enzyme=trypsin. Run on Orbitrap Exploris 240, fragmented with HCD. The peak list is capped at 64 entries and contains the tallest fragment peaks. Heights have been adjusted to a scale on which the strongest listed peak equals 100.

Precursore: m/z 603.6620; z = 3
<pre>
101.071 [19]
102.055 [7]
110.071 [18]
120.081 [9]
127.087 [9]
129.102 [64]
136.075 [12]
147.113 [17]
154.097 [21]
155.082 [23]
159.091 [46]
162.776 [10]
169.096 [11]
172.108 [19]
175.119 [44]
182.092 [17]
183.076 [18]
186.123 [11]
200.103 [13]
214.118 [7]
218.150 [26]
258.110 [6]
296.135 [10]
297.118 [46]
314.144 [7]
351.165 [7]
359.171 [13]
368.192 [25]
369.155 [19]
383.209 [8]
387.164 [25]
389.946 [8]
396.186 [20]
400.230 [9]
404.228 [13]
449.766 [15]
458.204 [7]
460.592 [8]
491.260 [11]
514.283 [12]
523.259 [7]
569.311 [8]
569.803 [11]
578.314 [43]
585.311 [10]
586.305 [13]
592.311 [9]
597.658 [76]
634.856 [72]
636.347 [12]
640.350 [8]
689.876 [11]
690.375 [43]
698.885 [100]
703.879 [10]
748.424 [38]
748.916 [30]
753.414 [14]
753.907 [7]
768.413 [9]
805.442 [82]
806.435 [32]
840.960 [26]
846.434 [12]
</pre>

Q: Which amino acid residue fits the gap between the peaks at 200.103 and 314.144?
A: A residue mass of 114.043, that of asparagine (N), matches the observed gap of 114.041.

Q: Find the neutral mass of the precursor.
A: (m/z − 1.00728) × 3 = 1807.964 Da.

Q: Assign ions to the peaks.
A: y1 +R (175.119) | y3 +PQ (400.230) | y7^2+ (449.766) | y8^2+ +E (514.283) | y9^2+ +Q (578.314) | y10^2+ +I (634.856) | y11^2+ +Q (698.885) | y12^2+ +V (748.424) | y13^2+ +N (805.442) | y14^2+ +A (840.960) | b2 +QA (200.103) | b3 +N (314.144) | b13^2+ (753.907) | y5-NH3 (640.350) | y6-NH3 (768.413) | y9-H2O^2+ (569.311) | y9-NH3^2+ (569.803) | y11-H2O^2+ (689.876) | y11-NH3^2+ (690.375) | b2-H2O (182.092) | b2-NH3 (183.076) | b3-H2O (296.135) | b3-NH3 (297.118) | b4-NH3 (396.186) | b5-H2O (523.259) | b6-H2O (636.347) | a1 (101.071) | a2 (172.108) | parent-H2O^3+ (597.658) | int NV-CO (186.123) | int NV (214.118) | int QE (258.110) | imm. E (102.055)

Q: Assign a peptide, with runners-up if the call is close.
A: QANVQIQEIQRTPQR - very high, 99%

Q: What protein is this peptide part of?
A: LINE-1 retrotransposable element ORF1 protein (L1RE1, Q9UN81), residues 192 to 206.

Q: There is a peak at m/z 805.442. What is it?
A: m/z 805.442 is due to y13^2+, that is, the last 13 residues (NVQIQEIQRTPQR), charge 2+.

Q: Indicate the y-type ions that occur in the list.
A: y1, y3, y7, y8, y9, y10, y11, y12, y13 and y14.